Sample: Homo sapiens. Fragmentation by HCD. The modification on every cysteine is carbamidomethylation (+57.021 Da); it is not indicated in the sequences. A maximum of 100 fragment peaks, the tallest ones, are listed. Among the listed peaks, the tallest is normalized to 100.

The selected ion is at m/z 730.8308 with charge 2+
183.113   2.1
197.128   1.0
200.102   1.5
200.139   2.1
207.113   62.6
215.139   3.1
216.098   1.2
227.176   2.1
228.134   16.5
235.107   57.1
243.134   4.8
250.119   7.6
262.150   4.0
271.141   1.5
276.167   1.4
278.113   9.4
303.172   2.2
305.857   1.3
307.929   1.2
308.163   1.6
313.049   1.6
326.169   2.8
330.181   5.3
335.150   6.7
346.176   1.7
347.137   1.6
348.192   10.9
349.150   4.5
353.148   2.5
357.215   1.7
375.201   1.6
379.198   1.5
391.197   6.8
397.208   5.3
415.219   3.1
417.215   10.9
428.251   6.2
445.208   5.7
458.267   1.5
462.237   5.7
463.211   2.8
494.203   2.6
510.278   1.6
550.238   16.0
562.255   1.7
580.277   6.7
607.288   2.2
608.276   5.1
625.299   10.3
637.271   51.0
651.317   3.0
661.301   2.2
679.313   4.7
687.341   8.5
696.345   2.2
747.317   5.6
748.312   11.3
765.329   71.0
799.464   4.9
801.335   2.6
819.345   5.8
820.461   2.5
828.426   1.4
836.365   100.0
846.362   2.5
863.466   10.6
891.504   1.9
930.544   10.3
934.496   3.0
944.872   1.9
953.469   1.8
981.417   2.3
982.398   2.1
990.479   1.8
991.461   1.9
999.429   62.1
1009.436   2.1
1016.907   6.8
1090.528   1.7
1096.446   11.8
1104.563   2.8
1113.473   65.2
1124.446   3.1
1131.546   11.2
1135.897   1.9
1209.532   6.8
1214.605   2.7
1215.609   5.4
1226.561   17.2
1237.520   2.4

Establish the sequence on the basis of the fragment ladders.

At charge 2+, a precursor m/z of 730.8308 gives a neutral mass of 1459.647 Da.

y ladder from the C-terminus, baseline water + proton = 19.018:
y2 335.150: +316.132 = a gap that fits C(+57.02) + R (order open)
y3 463.211: +128.061 = Q
y4 550.238: +87.027 = S
y5 637.271: +87.033 = S
y6 765.329: +128.058 = Q
y7 836.365: +71.036 = A
y8 999.429: +163.064 = Y
y9 1113.473: +114.044 = N
y10 1226.561: +113.088 = L/I
How far from the last y ion to MH+? 234.09 = a gap that fits A + Y, or F + S, or H + P (order open)

In the b series, reading runs from the N-terminus and begins at a proton (1.007):
b2 235.107: +234.100 = a gap that fits A + Y, or F + S, or H + P (order open)
b3 348.192: +113.085 = L/I
b4 462.237: +114.045 = N
b5 625.299: +163.062 = Y
b6 696.345: +71.046 = A

These singly charged ions give only part of the sequence: [234.100 Da]LNYAQSSQ[316.132 Da]. I and L are not distinguished.

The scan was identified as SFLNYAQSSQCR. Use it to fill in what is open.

234.100: SF, 234.100 by calculation
316.132: C(cam)R, 316.132 by calculation
Its calculated mass is 1459.651 Da, and the precursor gives 1459.647.

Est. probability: 0.99
Peak annotations: 200.102 is int AQ; 200.139 is int LN-28; 207.113 is a2; 216.098 is int QS; 228.134 is int LN; 235.107 is b2; 250.119 is int NY-28; 278.113 is int NY; 330.181 is b3-18; 335.150 is y2; 348.192 is b3; 349.150 is int NYA; 375.201 is int FLN; 391.197 is int LNY; 445.208 is b4-17; 462.237 is b4; 463.211 is y3; 550.238 is y4; 607.288 is b5-18; 608.276 is b5-17; 625.299 is b5; 637.271 is y5; 679.313 is b6-17; 696.345 is b6; 747.317 is y6-18; 748.312 is y6-17; 765.329 is y6; 819.345 is y7-17; 836.365 is y7; 981.417 is b9-17; 982.398 is y8-17; 999.429 is y8; 1096.446 is y9-17; 1113.473 is y9; 1209.532 is y10-17; 1226.561 is y10